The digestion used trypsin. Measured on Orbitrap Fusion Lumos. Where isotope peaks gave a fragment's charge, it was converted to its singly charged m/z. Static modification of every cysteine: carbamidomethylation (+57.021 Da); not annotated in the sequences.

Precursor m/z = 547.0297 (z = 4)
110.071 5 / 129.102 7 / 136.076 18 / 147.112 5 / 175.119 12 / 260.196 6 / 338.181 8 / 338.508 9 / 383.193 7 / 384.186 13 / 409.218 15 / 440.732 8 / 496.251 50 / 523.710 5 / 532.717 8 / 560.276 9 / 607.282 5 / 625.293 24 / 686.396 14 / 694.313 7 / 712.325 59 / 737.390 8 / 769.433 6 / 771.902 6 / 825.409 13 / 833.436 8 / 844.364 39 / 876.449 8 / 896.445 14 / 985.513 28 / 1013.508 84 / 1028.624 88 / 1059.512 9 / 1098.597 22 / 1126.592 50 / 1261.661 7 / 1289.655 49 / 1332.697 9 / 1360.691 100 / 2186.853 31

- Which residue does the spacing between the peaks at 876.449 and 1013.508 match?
  Gap of 137.059 observed, consistent with residue mass 137.059 for histidine (H).

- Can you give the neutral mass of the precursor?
  The m/z less the proton mass (1.00728), all multiplied by 4, is 2184.090 Da.

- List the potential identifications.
  KRHEMPPHIYAISESAYR 99%

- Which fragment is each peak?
  175.12 (y1), 338.18 (y2), 409.22 (y3), 496.25 (y4), 625.29 (y5), 712.33 (y6), 825.41 (y7), 896.45 (y8), 1059.51 (y9), 876.45 (b7), 1013.51 (b8), 338.51 (b8+++), 1126.59 (b9), 1289.66 (b10), 1360.69 (b11), 737.39 (b12++), 607.28 (y5-H2O), 694.31 (y6-H2O), 771.90 (b13-H2O++), 985.51 (a8), 1098.60 (a9), 1261.66 (a10), 1332.70 (a11), 110.07 (imm H), 136.08 (imm Y)